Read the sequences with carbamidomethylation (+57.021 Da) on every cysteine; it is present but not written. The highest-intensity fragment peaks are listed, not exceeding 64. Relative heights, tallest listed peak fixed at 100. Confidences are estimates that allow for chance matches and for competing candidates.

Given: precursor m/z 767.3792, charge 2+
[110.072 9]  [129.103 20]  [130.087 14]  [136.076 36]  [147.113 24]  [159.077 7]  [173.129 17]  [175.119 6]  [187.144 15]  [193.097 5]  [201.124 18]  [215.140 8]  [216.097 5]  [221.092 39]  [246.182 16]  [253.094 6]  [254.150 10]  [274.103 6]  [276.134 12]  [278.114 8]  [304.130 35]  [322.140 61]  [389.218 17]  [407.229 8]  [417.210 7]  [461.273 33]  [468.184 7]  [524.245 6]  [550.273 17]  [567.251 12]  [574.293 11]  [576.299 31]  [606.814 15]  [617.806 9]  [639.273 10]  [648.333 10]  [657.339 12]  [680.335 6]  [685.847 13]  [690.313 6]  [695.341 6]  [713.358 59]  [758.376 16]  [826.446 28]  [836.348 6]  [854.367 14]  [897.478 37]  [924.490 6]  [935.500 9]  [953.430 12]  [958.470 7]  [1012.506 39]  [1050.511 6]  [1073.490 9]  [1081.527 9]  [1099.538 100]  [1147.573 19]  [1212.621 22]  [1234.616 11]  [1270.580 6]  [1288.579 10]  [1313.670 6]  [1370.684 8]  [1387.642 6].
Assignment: YGTLSDALHDSQVK, probability 0.99
PTMs: none
Calculated monoisotopic mass: 1532.7471 Da
Precursor mass error: -2.1 ppm
Backbone bonds with an ion: 12 of 13
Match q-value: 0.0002
Protein match: Porin, putative (VC_1854, Q9KQZ3)
Species: Vibrio cholerae
Precursor neutral mass: 1532.744 Da
Residues whose order the peaks leave open: S11-Q12
Peak labels: [(147.113, "y1"), (246.182, "y2"), (461.273, "y4"), (576.299, "y5"), (713.358, "y6"), (826.446, "y7"), (897.478, "y8"), (1012.506, "y9"), (1099.538, "y10"), (550.273, "y10^2"), (1212.621, "y11"), (606.814, "y11^2"), (1313.670, "y12"), (657.339, "y12^2"), (1370.684, "y13"), (685.847, "y13^2"), (221.092, "b2"), (322.140, "b3"), (958.470, "b9"), (1073.490, "b10"), (1288.579, "b12"), (1387.642, "b13"), (129.103, "y1-18"), (130.087, "y1-17"), (695.341, "y6-18"), (1081.527, "y10-18"), (648.333, "y12-18^2"), (304.130, "b3-18"), (417.210, "b4-18"), (690.313, "b7-18"), (1270.580, "b12-18"), (193.097, "a2"), (758.376, "prec-18^2"), (159.077, "int(GT)"), (173.129, "int(LS-28)"), (187.144, "int(TL-28)"), (201.124, "int(LS)"), (215.140, "int(TL)"), (216.097, "int(SQ)"), (253.094, "int(HD)"), (274.103, "int(SDA)"), (468.184, "int(HDSQ)"), (110.072, "Imm-H"), (136.076, "Imm-Y")]

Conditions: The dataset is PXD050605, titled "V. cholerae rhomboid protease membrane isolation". The sample was sourced from Vibrio cholerae O1 biovar El Tor str. N16961. Conditions of this sample: strain: N16961; material: membrane fraction; fraction: gel band 10. For digestion, trypsin was used. Acquired on Orbitrap Fusion Lumos.